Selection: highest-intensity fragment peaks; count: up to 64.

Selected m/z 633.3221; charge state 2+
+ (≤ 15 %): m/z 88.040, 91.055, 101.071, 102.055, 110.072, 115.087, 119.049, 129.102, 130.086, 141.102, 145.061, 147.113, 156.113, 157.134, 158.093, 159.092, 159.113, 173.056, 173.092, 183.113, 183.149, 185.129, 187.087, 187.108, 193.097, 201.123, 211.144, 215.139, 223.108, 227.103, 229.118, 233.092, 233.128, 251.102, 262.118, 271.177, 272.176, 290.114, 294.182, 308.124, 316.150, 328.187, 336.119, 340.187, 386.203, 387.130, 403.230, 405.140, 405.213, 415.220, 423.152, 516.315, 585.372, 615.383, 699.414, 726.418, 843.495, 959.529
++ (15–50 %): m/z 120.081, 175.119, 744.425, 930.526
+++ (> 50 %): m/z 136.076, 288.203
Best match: DGYSVEVIDLR
Chance of being right: 99%
Alternative assignments: nothing close
Chemical formula: C55H88N14O20 | Calculated monoisotopic mass: 1264.6299 Da | Precursor error: -0.2 ppm | Matched intensity: 70% | Precursor neutral mass: 1264.630 Da
Peak labels:
mz,ion
88.040,a1
102.055,imm. E
136.076,imm. Y
145.061,a2
158.093,y1-17
159.113,int. SV-28
173.056,b2
175.119,y1
187.108,int. SV
201.123,int. VE-28
223.108,int. YS-28
229.118,int. VE
233.092,int. YS-18
251.102,int. YS
271.177,y2-17
288.203,y2
308.124,a3
316.150,int. SVE
328.187,int. VEV
336.119,b3
386.203,y3-17
403.230,y3
405.140,b4-18
415.220,int. SVEV
423.152,b4
516.315,y4
615.383,y5
726.418,y6-18
744.425,y6
843.495,y7
930.526,y8

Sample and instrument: Origin (species): Staphylococcus aureus. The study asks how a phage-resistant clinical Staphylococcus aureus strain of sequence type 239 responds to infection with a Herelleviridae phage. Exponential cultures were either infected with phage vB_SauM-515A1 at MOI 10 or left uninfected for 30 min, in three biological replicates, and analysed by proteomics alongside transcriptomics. Sample details: strain: SA191REV (sequence type 239); material: cells; medium: LB. For digestion, trypsin was used. Run on Q Exactive HF.